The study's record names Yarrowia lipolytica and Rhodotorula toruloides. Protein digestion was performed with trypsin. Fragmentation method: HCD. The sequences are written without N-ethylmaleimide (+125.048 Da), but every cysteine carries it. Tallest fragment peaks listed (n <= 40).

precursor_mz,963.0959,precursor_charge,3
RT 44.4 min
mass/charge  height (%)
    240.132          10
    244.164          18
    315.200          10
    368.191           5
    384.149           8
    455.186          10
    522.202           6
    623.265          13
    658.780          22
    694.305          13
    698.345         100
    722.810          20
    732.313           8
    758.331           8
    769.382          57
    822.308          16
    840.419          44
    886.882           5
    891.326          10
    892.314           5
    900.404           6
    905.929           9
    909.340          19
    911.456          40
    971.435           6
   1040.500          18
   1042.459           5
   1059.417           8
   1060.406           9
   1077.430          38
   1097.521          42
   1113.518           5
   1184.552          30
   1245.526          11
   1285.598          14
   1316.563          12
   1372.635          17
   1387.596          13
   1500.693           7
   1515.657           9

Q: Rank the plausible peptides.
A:
- MFDGAGNESPAPAAAGASTSGEAAAPNGDAPK, probability 99%

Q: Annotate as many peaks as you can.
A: {"int APA": 240.13, "y2": 244.16, "y3": 315.20, "int PAAAG": 368.19, "int PNGD": 384.15, "int PNGDA": 455.19, "b5": 522.20, "y7": 698.35, "y8": 769.38, "b8": 822.31, "y9": 840.42, "b9-H2O": 891.33, "b9-NH3": 892.31, "y21++": 905.93, "b9": 909.34, "y10": 911.46, "y11": 1040.50, "b11-H2O": 1059.42, "b11-NH3": 1060.41, "b11": 1077.43, "y12": 1097.52, "y13": 1184.55, "b13": 1245.53, "y14": 1285.60, "b14": 1316.56, "y15": 1372.64, "b15": 1387.60, "y17": 1500.69, "b17": 1515.66}

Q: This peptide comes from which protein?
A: BY PROTMAP: gi|472586535|gb|EMS24054.1| PWWP domain contaning protein [Rhodosporidium toruloides NP11] gi|647397938|emb|CDR41385.1| RHTO0S06e01376g1_1 [Rhodosporidium toruloides] (FGENESH: predicted gene_2.57, A0A0K3C8S0, Rhodotorula toruloides), residues 283 to 314.